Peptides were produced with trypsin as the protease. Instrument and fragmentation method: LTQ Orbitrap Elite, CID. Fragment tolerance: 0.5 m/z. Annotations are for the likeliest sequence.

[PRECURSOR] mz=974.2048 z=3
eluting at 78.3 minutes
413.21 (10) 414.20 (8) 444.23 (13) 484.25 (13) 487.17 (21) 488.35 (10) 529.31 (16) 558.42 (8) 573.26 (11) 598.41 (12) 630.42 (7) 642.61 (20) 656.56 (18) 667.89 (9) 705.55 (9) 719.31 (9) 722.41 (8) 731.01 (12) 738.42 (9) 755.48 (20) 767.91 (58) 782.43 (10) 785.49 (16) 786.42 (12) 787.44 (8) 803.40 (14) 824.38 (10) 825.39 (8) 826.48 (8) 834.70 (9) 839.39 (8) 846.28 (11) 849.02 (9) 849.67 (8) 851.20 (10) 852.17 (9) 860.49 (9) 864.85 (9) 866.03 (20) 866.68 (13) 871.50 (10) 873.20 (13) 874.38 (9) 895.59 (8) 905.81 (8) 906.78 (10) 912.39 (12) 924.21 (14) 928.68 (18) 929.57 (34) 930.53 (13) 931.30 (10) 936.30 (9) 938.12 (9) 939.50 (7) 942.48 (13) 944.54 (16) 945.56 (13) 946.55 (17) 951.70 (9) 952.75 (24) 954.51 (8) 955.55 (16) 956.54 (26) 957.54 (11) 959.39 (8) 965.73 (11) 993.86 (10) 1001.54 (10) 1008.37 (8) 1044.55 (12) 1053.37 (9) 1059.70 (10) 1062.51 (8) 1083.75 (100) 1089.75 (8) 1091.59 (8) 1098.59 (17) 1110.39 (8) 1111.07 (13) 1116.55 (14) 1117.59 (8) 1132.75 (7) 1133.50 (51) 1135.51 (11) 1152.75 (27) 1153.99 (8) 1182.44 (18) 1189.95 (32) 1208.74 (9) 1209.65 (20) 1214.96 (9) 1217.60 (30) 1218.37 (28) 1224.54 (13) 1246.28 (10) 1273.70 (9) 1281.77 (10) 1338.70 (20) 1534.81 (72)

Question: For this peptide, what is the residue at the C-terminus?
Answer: That is arginine (R).

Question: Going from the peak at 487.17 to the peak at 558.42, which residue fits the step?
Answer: The distance between the peaks is 71.25, which fits the residue mass of alanine (A), 71.04.

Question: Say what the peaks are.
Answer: 487.17 y4 | 558.42 y5 +A | 705.55 y6 +F | 1062.51 y9 +VEE | 851.20 y14++ | 1083.75 y18++ | 1133.50 y19++ +V | 1189.95 y20++ +L | 1246.28 y21++ +L | 656.56 b6 | 755.48 b7 +V | 951.70 b9 +PV | 1182.44 b20++ | 1217.60 b21++ +A | 413.21 b4-NH3 | 738.42 y12++ or b7-NH3 | 1044.55 y9-H2O or b18++

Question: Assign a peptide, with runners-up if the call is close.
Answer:
1) VAQMLLVPVLRPQWQVVEEFAPSQR 0.99

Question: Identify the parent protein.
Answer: dUTP diphosphatase (BAE30_14545, A0A1E7YSC3), residues 115 to 139.

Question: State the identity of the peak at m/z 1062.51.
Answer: Assignment for m/z 1062.51: y9, i.e. the last 9 residues (VEEFAPSQR), charge 1+.

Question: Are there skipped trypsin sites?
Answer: No, none.

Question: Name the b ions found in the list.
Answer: b6, b7, b9, b20 and b21.